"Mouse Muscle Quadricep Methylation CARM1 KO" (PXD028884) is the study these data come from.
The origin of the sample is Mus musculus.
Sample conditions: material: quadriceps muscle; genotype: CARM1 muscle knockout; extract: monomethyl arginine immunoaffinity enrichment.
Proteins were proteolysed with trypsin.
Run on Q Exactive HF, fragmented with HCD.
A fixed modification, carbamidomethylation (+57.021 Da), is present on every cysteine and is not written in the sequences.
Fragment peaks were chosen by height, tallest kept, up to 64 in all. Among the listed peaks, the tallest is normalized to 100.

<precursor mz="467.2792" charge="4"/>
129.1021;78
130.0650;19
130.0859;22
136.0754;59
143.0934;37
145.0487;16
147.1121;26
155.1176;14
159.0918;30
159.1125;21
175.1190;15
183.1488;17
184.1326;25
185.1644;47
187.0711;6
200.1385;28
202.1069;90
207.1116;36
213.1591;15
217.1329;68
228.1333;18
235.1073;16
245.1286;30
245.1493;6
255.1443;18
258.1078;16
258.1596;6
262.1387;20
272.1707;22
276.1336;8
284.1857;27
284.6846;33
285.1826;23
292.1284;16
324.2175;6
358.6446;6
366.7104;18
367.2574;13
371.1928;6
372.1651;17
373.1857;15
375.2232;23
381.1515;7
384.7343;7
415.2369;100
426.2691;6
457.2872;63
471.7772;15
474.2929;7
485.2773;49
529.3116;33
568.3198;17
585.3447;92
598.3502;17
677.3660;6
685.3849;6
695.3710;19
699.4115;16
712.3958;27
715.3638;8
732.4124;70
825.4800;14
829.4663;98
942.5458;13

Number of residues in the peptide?
17 residues.

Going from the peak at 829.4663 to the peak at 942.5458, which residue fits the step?
For a gap of 113.0795, the match is leucine or isoleucine (L/I), with residue mass 113.0841.

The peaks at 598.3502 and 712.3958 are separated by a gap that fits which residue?
It works out to 114.0456, which fits asparagine (N) (residue mass 114.0429).

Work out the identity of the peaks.
175.12 (y1+) | 272.17 (y2+) | 457.29 (y4+) | 585.34 (y5+) | 732.41 (y6+) | 366.71 (y6++) | 829.47 (y7+) | 415.24 (y7++) | 942.55 (y8+) | 471.78 (y8++) | 598.35 (b6+) | 712.40 (b7+) | 825.48 (b8+) | 255.14 (y2-NH3+) | 568.32 (y5-NH3+) | 695.37 (b7-NH3+) | 258.11 (GEA internal) | 371.19 (GEAL internal) | 373.19 (PFQ internal)

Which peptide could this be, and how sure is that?
KVGEALNLVIPFQGKPR
Certainty: firm, 99%

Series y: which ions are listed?
y1, y2, y4, y5, y6, y7 and y8.

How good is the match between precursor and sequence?
By calculation the m/z is 467.2795, which means an error of -0.5 ppm.